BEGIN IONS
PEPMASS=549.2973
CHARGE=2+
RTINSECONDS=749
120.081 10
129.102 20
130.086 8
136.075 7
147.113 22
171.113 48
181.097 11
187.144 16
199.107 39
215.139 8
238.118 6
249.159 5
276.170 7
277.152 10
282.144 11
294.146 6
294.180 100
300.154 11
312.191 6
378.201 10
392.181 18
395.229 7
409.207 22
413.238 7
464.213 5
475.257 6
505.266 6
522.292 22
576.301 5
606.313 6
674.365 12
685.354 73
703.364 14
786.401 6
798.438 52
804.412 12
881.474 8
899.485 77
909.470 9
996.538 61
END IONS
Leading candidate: TPTLYLDFK (prob. 99%)
Modifications: none
Calculated monoisotopic mass: 1096.5805 Da
Error: -0.4 ppm
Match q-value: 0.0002
Neutral mass: 1096.580 Da
Annotated peaks: immonium F (120.081) | y1-H2O (129.102) | y1-NH3 (130.086) | immonium Y (136.075) | y1 (147.113) | a2 (171.113) | b2-H2O (181.097) | internal TL-CO (187.144) | b2 (199.107) | internal TL (215.139) | y2-H2O (276.170) | y2-NH3 (277.152) | b3-H2O (282.144) | y2 (294.180) | b3 (300.154) | internal PTL (312.191) | internal TLY (378.201) | y3-NH3 (392.181) | b4-H2O (395.229) | y3 (409.207) | b4 (413.238) | internal PTLY (475.257) | y4-NH3 (505.266) | y4 (522.292) | b5 (576.301) | y5 (685.354) | internal PTLYLD (703.364) | b7-H2O (786.401) | y6 (798.438) | b7 (804.412) | y7-H2O (881.474) | y7 (899.485) | y8 (996.538)

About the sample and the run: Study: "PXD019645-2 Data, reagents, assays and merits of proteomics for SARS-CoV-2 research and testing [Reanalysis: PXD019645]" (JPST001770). Proteins were digested with trypsin. Instrument | Orbitrap Fusion Lumos.